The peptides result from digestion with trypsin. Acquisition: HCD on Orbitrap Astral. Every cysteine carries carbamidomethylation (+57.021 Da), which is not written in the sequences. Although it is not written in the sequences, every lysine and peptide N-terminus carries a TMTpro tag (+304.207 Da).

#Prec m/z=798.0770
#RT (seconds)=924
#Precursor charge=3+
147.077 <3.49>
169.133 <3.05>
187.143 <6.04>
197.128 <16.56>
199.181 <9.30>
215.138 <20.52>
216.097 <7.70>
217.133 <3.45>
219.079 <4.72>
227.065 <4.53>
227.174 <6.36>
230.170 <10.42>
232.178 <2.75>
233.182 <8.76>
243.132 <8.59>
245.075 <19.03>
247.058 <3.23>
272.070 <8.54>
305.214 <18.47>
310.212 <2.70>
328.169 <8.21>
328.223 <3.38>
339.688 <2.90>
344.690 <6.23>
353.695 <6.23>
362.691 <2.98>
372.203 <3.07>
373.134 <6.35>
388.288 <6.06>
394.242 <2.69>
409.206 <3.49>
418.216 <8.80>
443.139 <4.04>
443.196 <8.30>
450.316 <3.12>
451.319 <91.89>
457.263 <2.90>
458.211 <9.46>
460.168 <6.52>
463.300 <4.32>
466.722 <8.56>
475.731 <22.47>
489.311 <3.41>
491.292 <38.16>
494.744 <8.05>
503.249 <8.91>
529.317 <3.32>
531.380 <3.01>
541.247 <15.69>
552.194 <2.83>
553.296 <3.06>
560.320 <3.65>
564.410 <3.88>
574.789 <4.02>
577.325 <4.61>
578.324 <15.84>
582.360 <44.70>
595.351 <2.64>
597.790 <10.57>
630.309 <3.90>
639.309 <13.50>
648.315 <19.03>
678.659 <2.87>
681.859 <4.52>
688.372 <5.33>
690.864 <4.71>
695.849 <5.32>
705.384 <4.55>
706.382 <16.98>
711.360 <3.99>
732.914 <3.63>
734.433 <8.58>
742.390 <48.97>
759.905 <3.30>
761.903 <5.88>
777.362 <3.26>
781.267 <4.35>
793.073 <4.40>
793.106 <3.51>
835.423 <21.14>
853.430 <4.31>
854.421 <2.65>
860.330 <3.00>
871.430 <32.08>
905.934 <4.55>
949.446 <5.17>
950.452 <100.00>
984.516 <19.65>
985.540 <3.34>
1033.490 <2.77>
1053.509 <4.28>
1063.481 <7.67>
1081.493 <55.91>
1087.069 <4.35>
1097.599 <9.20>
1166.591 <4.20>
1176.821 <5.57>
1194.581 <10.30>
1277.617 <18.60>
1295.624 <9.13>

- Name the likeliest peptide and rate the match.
  WSQEDMLTLLECMK
Assignment confidence: confident
Other candidates: none

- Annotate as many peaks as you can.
  950.452 b5 | 451.319 y1 | 1081.493 b6 | 742.390 y3 | 582.360 y2 | 491.292 b1 | 871.430 y4 | 835.423 b4 | 215.138 internal LT | 984.516 y5 | 245.075 internal ED | 1277.617 b8-H2O | 305.214 whole tag | 706.382 b3 | 197.128 internal LT-H2O | 578.324 b2 | 1194.581 b7 | 199.181 internal LL-CO | 1097.599 y6 | 1295.624 b8 | 243.132 internal LE | 216.097 internal SQ | 1063.481 b6-H2O | 460.168 internal SQED | 227.174 internal LL | 373.134 internal QED | 187.143 internal LT-CO | 688.372 b3-H2O | 227.065 internal ED-H2O | 463.300 a1 | 560.320 b2-H2O | 328.223 internal LTL | 457.263 internal TLLE | 310.212 internal LTL-H2O

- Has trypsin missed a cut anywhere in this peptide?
  No site was missed.

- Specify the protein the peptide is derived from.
  Nucleolar transcription factor 1 (UBTF, P17480), residues 22 to 35.